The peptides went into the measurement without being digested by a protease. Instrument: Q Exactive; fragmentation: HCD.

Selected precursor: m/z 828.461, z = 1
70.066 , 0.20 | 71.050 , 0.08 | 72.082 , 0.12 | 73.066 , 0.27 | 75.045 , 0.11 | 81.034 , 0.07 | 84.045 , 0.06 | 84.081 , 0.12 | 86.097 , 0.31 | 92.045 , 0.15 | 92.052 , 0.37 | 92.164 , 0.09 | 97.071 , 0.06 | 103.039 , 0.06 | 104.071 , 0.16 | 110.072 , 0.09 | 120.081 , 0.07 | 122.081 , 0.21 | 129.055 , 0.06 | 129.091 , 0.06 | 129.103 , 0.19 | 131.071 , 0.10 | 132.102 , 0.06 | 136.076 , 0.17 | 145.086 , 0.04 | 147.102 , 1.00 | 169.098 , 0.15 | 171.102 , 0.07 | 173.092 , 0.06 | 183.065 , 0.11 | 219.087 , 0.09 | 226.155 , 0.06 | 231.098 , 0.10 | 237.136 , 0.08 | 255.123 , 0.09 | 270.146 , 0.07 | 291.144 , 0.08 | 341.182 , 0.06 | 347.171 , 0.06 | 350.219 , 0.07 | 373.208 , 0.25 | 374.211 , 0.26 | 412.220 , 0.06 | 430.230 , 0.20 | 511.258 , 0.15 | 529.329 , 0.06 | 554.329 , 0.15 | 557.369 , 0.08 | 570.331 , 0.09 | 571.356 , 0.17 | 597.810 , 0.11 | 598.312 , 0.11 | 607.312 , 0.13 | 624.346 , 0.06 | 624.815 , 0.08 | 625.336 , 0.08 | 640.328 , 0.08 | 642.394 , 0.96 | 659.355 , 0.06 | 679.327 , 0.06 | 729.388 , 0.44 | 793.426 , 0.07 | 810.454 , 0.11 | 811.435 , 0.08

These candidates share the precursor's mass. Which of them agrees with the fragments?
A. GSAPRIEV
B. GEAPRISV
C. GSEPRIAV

B. Match counts for b and y ions: 0 for A, 4 for B and 0 for C.

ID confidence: 99%
Peak labels: 571.356 = y(5) | 642.394 = y(6) +A | 511.258 = b(5) | 624.346 = b(6) +I | 554.329 = y(5)-NH3 | 607.312 = b(6)-NH3 | 810.454 = prec-H2O | 811.435 = prec-NH3 | 70.066 = imm. P | 72.082 = imm. V | 84.045 = imm. E-H2O | 86.097 = imm. L/I